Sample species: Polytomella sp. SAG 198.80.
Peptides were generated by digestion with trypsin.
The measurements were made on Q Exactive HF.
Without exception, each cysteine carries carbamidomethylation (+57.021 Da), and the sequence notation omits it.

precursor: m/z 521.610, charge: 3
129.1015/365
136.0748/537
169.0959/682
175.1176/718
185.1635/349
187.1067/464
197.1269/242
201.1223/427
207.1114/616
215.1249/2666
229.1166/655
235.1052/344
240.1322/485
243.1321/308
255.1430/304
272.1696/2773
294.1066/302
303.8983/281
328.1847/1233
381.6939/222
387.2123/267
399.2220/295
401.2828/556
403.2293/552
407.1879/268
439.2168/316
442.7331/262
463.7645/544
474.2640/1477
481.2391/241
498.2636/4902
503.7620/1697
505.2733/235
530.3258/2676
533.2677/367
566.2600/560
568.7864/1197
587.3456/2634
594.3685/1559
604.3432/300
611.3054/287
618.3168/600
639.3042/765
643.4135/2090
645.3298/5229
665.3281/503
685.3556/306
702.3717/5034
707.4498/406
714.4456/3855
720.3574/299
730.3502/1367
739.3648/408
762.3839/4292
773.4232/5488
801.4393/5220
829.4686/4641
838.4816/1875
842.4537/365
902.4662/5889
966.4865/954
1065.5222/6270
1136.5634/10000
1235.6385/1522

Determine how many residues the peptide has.
Number of residues: 13.

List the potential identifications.
VDLVAYEKFPEPR (confidence 99%)

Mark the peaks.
{"y9": 1136.56, "y8": 1065.52, "y7": 902.47, "y6": 773.42, "y5": 645.33, "y4": 498.26, "y2": 272.17, "y10": 1235.64, "b3": 328.18, "y9²⁺": 568.79, "y1": 175.12, "internal DL": 229.12, "internal AY-CO": 207.11, "y10²⁺": 618.32, "immonium Y": 136.07, "a2": 187.11, "internal DL-CO": 201.12, "y8²⁺": 533.27, "internal AY": 235.11, "y2-NH3": 255.14, "internal DLVA": 399.22, "y6²⁺": 387.21, "y7-H2O²⁺": 442.73, "y4-NH3": 481.24}

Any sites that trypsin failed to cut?
Number missed: 1, directly after K8.

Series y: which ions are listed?
y1, y2, y4, y5, y6, y7, y8, y9 and y10.

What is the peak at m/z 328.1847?
The peak at m/z 328.1847 is the ion b3, which here means the first 3 residues (VDL), charge 1+.